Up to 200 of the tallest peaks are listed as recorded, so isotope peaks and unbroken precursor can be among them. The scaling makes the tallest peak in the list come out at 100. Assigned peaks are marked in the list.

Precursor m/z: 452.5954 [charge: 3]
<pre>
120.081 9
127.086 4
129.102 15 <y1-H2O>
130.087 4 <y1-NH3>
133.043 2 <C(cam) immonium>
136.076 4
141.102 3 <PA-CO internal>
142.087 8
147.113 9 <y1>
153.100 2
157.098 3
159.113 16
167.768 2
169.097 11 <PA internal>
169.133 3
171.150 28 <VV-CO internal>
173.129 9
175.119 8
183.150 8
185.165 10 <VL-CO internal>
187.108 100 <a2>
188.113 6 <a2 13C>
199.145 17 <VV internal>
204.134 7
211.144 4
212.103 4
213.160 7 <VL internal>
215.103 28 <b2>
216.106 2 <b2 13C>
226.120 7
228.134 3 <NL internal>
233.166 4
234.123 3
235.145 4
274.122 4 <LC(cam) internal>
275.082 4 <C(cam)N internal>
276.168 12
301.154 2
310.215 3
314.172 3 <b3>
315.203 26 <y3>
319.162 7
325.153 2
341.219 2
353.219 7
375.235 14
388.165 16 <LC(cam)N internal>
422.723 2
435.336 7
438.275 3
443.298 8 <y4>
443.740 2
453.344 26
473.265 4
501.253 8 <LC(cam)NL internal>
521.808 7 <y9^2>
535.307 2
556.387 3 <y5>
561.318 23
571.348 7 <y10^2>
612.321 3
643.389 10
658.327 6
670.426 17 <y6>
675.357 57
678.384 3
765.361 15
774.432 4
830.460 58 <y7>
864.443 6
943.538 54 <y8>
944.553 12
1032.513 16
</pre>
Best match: DVVVLC(cam)NLKPAK - 99%
Modified residues: carbamidomethylation on C6
Formula: C60H106N16O17S
Theoretical neutral mass: 1354.7643 Da
Precursor error: +0.1 ppm
Explained intensity: 56%
Bond coverage: 9 of 11
Observed mass: 1354.764 Da
Residues whose order the peaks leave open: D1-V2, P10-A11

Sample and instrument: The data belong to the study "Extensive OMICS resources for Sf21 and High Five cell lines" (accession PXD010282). Species listed for the study: Spodoptera frugiperda and Trichoplusia ni. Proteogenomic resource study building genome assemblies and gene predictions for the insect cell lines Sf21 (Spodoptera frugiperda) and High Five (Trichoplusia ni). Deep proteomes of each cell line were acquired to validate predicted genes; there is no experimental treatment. Recorded for this sample: strain: High Five; material: cells; extract: tryptic peptides, high pH reversed-phase prefractionated; method: MaxQuant Andromeda peak list, HCD FTMS. Peptides were produced with trypsin as the protease. Note that fragments of known charge are reported as if singly charged.